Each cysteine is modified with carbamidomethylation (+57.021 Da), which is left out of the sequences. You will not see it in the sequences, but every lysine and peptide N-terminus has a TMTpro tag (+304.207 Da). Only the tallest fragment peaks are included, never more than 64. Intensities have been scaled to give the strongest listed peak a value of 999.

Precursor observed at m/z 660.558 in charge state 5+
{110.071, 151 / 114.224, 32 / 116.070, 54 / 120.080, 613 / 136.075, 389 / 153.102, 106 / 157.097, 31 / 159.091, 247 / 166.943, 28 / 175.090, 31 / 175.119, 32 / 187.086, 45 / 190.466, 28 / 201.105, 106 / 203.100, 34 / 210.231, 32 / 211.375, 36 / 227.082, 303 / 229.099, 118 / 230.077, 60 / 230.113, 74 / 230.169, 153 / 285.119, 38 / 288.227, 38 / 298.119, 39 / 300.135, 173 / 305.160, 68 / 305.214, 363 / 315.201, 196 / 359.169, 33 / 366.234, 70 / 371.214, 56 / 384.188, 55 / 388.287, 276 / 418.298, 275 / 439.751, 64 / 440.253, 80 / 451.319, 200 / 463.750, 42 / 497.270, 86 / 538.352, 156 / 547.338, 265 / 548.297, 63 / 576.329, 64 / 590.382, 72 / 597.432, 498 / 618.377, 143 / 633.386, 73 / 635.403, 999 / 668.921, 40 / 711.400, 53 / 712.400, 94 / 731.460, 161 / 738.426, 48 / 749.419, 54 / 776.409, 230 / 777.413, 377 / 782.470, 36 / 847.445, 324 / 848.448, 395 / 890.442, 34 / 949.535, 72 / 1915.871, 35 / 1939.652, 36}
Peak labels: {"451.319": "y1+ +K", "538.352": "y2+ +S", "635.403": "y3+ +P", "418.298": "b1+ +L", "547.338": "b2+ +E", "776.409": "b4+ +DN", "847.445": "b5+ +A", "618.377": "y3-NH3+", "300.135": "int. APM", "711.400": "int. YDK", "120.080": "imm F", "136.075": "imm Y", "305.214": "cleaved tag"}
Candidate sequences:
- LEDNAPMAAGGFTQFYDKVPSK, probable, 90%
Neutral mass: 3297.754 Da; Residues the ladder does not order: D3-N4, P6-V19

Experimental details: The protein sample was treated with trypsin for digestion. Spectra from Orbitrap Exploris 480. The software merged each recognised isotope cluster into one peak at charge 1.